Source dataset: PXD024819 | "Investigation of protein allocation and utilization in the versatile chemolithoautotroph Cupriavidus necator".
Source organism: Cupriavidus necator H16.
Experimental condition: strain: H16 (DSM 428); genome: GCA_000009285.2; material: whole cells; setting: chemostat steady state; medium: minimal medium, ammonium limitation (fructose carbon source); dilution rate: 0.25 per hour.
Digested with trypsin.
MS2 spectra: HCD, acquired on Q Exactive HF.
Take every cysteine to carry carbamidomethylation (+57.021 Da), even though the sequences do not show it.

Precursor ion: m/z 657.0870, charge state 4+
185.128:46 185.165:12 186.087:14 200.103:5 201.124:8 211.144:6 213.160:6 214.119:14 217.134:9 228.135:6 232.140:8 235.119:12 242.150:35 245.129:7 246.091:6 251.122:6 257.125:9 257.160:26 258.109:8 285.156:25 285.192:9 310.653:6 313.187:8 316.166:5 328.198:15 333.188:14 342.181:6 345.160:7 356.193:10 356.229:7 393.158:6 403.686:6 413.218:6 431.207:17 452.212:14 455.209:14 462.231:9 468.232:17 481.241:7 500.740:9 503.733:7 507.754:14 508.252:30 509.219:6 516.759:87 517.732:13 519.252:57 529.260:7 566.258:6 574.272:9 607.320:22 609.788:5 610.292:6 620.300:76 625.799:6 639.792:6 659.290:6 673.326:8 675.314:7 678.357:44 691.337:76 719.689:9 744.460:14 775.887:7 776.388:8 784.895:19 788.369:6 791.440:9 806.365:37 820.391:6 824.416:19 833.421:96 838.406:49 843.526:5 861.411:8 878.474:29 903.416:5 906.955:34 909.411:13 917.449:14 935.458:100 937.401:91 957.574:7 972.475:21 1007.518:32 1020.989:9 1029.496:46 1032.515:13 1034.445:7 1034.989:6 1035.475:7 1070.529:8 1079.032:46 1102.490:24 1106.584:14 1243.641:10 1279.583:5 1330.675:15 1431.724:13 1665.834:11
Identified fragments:
- y2 +RG, 232.140
- y4 +FE, 508.252
- y5 +V, 607.320
- y6 +A, 678.357
- y7 +I, 791.440
- y8 +S, 878.474
- y9 +E, 1007.518
- y10 +V, 1106.584
- y11 +H, 1243.641
- y12 +S, 1330.675
- y13 +T, 1431.724
- y14++ +H, 784.895
- y15 +P, 1665.834
- y15++, 833.421
- y16++ +F, 906.955
- y17++ +M, 972.475
- y18++ +N, 1029.496
- y19++ +V, 1079.032
- y19+++, 719.689
- b2 +LA, 185.128
- b3 +G, 242.150
- b4 +A, 313.187
- y14-H2O++, 775.887
- y14-NH3++, 776.388
- y15-H2O++, 824.416
- y18-NH3++, 1020.989
- a4, 285.192
- int(GAG), 186.087
- int(AGA), 200.103
- int(AGV), 228.135
- int(AGAG), 257.125
- int(GAGV), 285.156
- int(VNM), 345.160
- int(NMF), 393.158
What it could be:
1) LAGAGVVNMFPHTSHVESIAVFERG 99%
Modifications: none; Elemental formula: C117H181N33O34S; Theoretical neutral mass: 2624.3169 Da; Explained intensity: 39%; Bond coverage: 20 of 24; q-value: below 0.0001; Organism: Cupriavidus necator